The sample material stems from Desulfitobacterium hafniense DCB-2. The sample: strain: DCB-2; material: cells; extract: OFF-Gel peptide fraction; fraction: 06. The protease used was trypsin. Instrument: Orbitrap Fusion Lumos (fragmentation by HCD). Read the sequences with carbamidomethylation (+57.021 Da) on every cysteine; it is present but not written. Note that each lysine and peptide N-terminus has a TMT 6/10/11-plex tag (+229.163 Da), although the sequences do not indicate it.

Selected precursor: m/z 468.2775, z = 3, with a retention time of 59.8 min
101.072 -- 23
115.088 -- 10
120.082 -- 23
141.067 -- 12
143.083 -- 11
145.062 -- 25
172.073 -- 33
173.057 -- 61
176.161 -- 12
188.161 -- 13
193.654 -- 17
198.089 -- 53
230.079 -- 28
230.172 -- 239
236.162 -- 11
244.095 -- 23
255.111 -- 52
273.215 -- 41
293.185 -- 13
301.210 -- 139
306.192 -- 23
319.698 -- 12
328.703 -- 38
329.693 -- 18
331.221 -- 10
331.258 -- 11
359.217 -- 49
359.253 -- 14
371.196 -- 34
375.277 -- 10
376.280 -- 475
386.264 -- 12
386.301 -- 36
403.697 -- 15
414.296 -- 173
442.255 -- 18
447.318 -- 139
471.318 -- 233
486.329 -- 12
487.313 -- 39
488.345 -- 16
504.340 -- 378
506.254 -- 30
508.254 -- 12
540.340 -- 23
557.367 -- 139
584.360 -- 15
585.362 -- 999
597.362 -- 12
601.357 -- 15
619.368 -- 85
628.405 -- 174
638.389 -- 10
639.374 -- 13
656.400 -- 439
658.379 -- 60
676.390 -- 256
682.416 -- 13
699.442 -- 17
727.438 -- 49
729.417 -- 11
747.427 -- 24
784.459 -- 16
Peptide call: AIGNAAGDGAK
How sure: firm
PTMs: only the fixed ones | Formula: C54[13C]8H105N15[15N]2O19 | Calculated mass: 1401.7982 Da | Error: +8.9 ppm | Cleavages seen: 10 of 10 | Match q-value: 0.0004 | Taxon: Desulfitobacterium hafniense | Residues the ladder does not order: none
Assignments: b4 at 585.362 | y1 at 376.280 | b5 at 656.400 | y3 at 504.340 | y5 at 676.390 | tag ion at 230.172 | b3 at 471.318 | a5 at 628.405 | b2 at 414.296 | b1 at 301.210 | y2 at 447.318 | a4 at 557.367 | y4 at 619.368 | internal GD at 173.057 | y5-H2O at 658.379 | b6 at 727.438 | a1 at 273.215 | y3-NH3 at 487.313 | a2 at 386.301 | internal GN at 172.073 | internal GDG at 230.079 | internal GD-CO at 145.062 | y6 at 747.427 | internal AGD at 244.095 | y5-H2O++ at 329.693 | a6 at 699.442 | b7 at 784.459 | y4-H2O at 601.357 | y1-NH3 at 359.253 | b5-NH3 at 639.374 | y3-H2O at 486.329 | y6-H2O at 729.417 | internal AA at 143.083 | b5-H2O at 638.389 | internal AA-CO at 115.088